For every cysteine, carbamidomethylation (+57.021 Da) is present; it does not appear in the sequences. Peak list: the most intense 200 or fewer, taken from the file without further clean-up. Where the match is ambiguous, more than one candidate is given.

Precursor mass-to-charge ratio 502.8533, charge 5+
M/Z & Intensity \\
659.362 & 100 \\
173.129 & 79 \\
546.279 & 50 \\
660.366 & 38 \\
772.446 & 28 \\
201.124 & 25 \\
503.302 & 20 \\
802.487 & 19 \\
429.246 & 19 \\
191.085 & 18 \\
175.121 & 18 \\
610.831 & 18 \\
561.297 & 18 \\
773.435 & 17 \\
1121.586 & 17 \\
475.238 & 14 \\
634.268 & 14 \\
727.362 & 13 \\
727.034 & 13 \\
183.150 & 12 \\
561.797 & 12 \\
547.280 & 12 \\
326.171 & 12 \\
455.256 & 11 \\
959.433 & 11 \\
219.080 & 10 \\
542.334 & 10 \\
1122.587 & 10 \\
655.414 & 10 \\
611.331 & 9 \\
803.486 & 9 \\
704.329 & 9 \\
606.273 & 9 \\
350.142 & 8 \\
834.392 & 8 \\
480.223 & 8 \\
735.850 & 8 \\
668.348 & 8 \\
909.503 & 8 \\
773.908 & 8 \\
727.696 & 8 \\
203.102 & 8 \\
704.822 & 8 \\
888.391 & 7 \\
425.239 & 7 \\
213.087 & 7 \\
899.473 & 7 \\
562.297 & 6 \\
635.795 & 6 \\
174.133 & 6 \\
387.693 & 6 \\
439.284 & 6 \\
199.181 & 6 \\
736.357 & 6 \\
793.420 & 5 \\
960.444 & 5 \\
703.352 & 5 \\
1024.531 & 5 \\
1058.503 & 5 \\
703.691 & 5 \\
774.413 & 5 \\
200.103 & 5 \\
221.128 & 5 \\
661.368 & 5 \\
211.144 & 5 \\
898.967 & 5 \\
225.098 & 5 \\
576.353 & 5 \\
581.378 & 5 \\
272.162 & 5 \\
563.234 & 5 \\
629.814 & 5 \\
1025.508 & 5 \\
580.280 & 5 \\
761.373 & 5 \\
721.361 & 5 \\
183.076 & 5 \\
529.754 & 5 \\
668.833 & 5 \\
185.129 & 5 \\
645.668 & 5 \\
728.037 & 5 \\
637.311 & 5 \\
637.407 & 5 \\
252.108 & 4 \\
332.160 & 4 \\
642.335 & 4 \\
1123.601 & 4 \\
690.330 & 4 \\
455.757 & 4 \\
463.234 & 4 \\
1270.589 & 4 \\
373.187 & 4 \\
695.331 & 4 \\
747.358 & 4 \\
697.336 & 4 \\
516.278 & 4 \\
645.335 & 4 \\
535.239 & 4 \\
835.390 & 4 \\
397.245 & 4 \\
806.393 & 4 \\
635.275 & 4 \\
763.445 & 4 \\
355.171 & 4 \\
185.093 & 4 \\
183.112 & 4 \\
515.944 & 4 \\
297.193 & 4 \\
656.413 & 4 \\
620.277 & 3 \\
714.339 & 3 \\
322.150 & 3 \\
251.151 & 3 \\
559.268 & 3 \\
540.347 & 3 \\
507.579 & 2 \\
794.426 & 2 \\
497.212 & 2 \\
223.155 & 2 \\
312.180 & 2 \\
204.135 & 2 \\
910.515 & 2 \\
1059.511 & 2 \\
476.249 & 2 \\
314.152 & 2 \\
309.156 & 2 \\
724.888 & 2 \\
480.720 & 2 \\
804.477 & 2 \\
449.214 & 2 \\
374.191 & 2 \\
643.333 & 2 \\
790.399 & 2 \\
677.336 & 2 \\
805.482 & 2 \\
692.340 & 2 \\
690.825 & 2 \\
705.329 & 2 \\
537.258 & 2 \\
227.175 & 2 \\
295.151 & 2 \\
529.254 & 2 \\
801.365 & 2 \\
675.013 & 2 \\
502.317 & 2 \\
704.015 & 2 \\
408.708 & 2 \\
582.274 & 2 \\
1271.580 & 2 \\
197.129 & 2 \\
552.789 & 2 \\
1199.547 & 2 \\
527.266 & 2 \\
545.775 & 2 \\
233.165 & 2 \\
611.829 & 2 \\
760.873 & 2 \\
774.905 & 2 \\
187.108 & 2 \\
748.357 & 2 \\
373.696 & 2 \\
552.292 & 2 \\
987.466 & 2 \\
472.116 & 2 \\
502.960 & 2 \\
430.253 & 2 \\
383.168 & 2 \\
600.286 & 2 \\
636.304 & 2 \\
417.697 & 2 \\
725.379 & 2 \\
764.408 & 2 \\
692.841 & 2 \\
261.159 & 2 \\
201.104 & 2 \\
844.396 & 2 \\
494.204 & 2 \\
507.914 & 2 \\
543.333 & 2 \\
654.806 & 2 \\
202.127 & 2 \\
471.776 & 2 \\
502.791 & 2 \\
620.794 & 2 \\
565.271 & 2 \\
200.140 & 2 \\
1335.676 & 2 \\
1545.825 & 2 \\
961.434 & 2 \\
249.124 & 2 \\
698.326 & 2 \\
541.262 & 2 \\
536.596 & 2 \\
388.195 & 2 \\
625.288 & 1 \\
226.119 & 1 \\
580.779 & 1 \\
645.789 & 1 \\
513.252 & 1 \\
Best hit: MSIASSHGGHPLDVPDHIIAYHR
Posterior probability: 99%
Monoisotopic mass: 2509.2285 Da; Source protein: Sickle tail protein homolog (KIAA1217, Q5T5P2); Organism: Homo sapiens; Observed mass: 2509.230 Da; Order not fixed by the main ion series: M1-S2, G8-H10
Ion assignments: 175.121 [y1], 312.180 [y2], 475.238 [y3], 546.279 [y4], 659.362 [y5], 772.446 [y6], 909.503 [y7], 455.256 [y7++], 1024.531 [y8], 1121.586 [y9], 561.297 [y9++], 610.831 [y10++], 1335.676 [y11], 668.348 [y11++], 724.888 [y12++], 1545.825 [y13], 515.944 [y13+++], 898.967 [y16++], 645.335 [y17+++], 703.352 [y19+++], 727.034 [y20+++], 219.080 [b2], 332.160 [b3], 695.331 [b14++], 801.365 [b16++], 295.151 [y2-NH3], 529.254 [y4-NH3], 642.335 [y5-NH3], 552.292 [y9-H2O++], 552.789 [y9-NH3++], 764.408 [y13-H2O++], 314.152 [b3-H2O], 191.085 [a2], 173.129 [internal SI-CO], 183.112 [internal SI-H2O], 183.150 [internal PL-CO], 185.093 [internal PD-CO], 185.129 [internal IA], 197.129 [internal VP], 199.181 [internal II-CO], 201.124 [internal SI], 211.144 [internal PL], 213.087 [internal PD], 223.155 [internal HI-CO], 225.098 [internal SH], 227.175 [internal II], 251.151 [internal HI], 252.108 [internal HGG], 272.162 [internal SIA], 326.171 [internal PLD], 383.168 [internal ASSH], 425.239 [internal PLDV], 449.214 [internal VPDH], 463.234 [internal HPLD], 174.133 [internal SI-CO 13C], 202.127 [internal SI 13C], 455.757 [y7++ 13C], 516.278 [y13+++ 13C], 547.280 [y4 13C], 561.797 [y9++ 13C], 562.297 [y9++ 13C2], 611.331 [y10++ 13C], 611.829 [y10++ 13C2], 643.333 [y5-NH3 13C], 645.668 [y17+++ 13C], 660.366 [y5 13C], 661.368 [y5 13C2], 703.691 [y19+++ 13C], 727.362 [y20+++ 13C], 727.696 [y20+++ 13C2], 728.037 [y20+++ 13C3], 899.473 [y16++ 13C], 1122.587 [y9 13C]

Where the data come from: The analysed material came from Homo sapiens. Protease: trypsin. The fragmentation method was HCD.